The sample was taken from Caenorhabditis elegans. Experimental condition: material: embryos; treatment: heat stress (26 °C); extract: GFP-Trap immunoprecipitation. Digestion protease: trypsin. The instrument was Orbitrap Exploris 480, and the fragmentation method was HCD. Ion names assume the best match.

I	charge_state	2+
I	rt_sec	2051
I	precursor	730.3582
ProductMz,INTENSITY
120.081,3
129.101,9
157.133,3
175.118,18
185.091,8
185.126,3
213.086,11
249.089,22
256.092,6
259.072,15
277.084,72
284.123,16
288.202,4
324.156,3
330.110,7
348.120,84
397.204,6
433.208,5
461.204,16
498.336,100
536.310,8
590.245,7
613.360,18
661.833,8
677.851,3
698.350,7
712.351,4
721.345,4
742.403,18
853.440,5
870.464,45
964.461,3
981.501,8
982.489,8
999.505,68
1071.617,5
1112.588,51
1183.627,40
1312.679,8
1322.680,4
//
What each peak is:
175.118  y1
288.202  y2
498.336  y4
613.360  y5
742.403  y6
870.464  y7
999.505  y8
1112.588  y9
1183.627  y10
1312.679  y11
277.084  b2
348.120  b3
461.204  b4
590.245  b5
853.440  y7-NH3
981.501  y8-H2O
213.086  b2-CH4SO
259.072  b2-H2O
284.123  b3-CH4SO
330.110  b3-H2O
397.204  b4-CH4SO
249.089  a2
433.208  a4
721.345  precursor-H2O^2+
157.133  internal-AL-CO
185.126  internal-AL
Hits:
  M(ox)EALEQEDPIIR (99%)
Modifications: oxidation on M1
Matched intensity: 89%
From protein: CCR4-NOT transcription complex subunit 11 (ntl-11, Q9NA34)
Taxon: Caenorhabditis elegans
Stretches of unproven order: P9-I10